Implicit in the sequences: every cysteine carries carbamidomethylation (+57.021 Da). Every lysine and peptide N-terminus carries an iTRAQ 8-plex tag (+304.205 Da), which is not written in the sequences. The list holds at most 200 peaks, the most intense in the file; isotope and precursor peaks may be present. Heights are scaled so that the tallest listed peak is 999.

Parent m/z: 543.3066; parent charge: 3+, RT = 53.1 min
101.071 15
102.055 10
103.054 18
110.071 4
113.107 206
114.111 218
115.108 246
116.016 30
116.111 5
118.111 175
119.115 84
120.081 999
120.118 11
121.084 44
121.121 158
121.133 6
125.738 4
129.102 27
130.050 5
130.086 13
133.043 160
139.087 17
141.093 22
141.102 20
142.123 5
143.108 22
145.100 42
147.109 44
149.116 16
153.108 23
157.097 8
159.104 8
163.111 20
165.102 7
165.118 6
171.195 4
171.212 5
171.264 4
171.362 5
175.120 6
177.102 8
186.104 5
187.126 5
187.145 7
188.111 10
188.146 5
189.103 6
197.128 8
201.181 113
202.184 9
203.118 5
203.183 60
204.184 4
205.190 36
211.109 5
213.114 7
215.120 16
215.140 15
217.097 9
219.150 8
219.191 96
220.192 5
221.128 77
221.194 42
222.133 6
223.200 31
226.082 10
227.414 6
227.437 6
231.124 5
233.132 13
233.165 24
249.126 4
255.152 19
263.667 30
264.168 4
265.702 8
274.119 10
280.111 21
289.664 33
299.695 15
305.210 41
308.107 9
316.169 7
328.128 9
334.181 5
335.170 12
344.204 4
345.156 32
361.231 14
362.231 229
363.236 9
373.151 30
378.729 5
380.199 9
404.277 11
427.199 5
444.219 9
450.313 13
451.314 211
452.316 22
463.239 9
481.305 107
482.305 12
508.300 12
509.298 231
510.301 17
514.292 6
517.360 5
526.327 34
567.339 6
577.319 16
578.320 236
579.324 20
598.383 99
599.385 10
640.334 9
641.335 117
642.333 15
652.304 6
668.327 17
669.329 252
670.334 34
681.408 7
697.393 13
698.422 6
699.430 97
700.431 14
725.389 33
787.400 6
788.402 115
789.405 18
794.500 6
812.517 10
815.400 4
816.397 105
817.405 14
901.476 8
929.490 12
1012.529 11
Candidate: GFCFITFK, 99%
Modifications: only the fixed ones | Chemical formula: C64[13C]14H118N16[15N]2O17S | Theoretical neutral mass: 1626.9053 Da | Mass error: -4.5 ppm | Share of listed intensity explained: 53% | Order not shown by the fragments: none
Peak assignments:
- 113.107: reporter
- 114.111: reporter
- 115.108: reporter
- 116.111: reporter
- 118.111: reporter
- 119.115: reporter
- 120.118: reporter
- 121.121: reporter
- 133.043: imm C(cam)
- 187.145: IT-CO internal
- 197.128: IT-H2O internal
- 215.140: IT internal
- 280.111: FC-CO internal
- 299.695: y2²⁺
- 305.210: whole tag
- 308.107: FC internal
- 362.231: b1
- 363.236: b1+i
- 451.314: y1
- 452.316: y1+i
- 481.305: a2
- 482.305: a2+i
- 509.298: b2
- 510.301: b2+i
- 598.383: y2
- 599.385: y2+i
- 641.335: a3
- 642.333: a3+i
- 669.329: b3
- 670.334: b3+i
- 699.430: y3
- 700.431: y3+i
- 788.402: a4
- 789.405: a4+i
- 794.500: y4-H2O
- 812.517: y4
- 816.397: b4
- 817.405: b4+i
- 929.490: b5

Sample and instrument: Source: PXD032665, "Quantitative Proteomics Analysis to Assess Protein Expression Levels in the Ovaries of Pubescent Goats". Sample organism: Capra hircus. Experimental condition: strain: Anhui white goat; material: ovary; itraq mix: prepubertal and pubertal ovaries. Proteins were digested with trypsin. Acquisition was done on Q Exactive HF.